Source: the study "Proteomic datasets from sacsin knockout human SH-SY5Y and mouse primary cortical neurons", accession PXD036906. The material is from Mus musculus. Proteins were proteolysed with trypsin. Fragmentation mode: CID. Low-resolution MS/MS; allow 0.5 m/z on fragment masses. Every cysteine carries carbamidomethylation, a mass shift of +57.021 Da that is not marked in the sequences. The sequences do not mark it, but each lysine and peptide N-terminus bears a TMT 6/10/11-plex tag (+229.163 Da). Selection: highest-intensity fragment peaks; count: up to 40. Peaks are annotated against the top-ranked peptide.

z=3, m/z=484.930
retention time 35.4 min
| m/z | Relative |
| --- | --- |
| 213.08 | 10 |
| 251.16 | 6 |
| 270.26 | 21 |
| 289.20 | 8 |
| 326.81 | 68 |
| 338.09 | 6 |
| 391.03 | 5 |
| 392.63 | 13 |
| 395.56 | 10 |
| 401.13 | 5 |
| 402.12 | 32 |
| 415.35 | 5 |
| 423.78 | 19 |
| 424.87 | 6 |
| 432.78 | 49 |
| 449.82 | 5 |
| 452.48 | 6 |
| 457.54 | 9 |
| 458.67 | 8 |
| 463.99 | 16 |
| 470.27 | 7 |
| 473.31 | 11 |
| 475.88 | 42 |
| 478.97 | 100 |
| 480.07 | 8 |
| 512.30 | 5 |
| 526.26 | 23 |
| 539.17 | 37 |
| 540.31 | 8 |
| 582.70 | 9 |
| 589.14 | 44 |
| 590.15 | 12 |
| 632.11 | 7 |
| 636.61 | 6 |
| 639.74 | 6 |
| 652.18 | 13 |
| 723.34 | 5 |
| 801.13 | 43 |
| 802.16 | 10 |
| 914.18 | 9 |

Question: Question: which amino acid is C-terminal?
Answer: Residue: arginine (R).

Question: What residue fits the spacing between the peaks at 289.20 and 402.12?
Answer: For a gap of 112.92, the match is leucine or isoleucine (L/I), with residue mass 113.08.

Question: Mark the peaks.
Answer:
289.20: y2 +NR
402.12: y3 +L
539.17: y4 +H
270.26: y4(2+)
652.18: y5 +L
432.78: y7(2+) +PD
589.14: b4
801.13: b6 +PD
401.13: b6(2+)
914.18: b7 +L
457.54: b7(2+)
526.26: b8(2+) +H
582.70: b9(2+) +L
639.74: b10(2+) +N
423.78: y7-H2O(2+)
326.81: y5(2+) or y8(3+)
478.97: p-H2O(3+)
540.31: y4+i
590.15: b4+i
802.16: b6+i

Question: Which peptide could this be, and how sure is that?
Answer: ASSNPDLHLNR (99%)

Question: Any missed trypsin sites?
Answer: No site was missed.

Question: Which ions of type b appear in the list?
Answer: b4, b6, b7, b8, b9 and b10.